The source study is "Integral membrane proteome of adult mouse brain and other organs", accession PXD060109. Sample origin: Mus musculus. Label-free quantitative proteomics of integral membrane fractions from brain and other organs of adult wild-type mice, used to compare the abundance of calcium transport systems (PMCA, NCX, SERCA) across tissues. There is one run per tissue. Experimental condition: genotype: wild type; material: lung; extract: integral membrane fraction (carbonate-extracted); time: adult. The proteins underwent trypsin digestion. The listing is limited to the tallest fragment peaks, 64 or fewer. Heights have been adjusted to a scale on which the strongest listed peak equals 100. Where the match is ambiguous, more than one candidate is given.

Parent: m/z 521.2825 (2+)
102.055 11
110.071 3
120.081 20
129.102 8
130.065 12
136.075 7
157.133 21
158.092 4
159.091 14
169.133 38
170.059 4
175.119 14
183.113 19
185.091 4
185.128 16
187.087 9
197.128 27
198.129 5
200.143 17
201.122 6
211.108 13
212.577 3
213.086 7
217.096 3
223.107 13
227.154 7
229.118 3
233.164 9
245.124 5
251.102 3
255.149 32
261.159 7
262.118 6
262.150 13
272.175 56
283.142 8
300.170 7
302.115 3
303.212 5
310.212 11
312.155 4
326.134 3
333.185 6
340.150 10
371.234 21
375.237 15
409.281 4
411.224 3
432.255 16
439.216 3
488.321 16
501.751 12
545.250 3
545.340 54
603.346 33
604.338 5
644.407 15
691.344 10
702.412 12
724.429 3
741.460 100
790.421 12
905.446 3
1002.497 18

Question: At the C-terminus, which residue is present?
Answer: R, that is, arginine.

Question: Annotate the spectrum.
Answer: 603.346 y5; 183.113 a2; 488.321 y4; 375.237 y3; 175.119 y1; 262.150 y2; 211.108 b2; 702.412 y6; 102.055 E immonium; 340.150 b3; 245.124 y2-NH3; 312.155 a3; 158.092 y1-NH3; 439.216 b4; 411.224 a4

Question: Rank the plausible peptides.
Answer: [-17.0265]-QVEVDLLSR
Confidence in the match: almost certain

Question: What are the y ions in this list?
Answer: y1, y2, y3, y4, y5 and y6.

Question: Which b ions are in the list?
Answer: b2, b3 and b4.

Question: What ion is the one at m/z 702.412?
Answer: Peak at m/z 702.412, assigned y6: the last 6 residues (VDLLSR), charge 1+.

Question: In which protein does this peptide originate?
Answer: Ceramide synthase 2 (Cers2, Q924Z4), residues 97 to 105.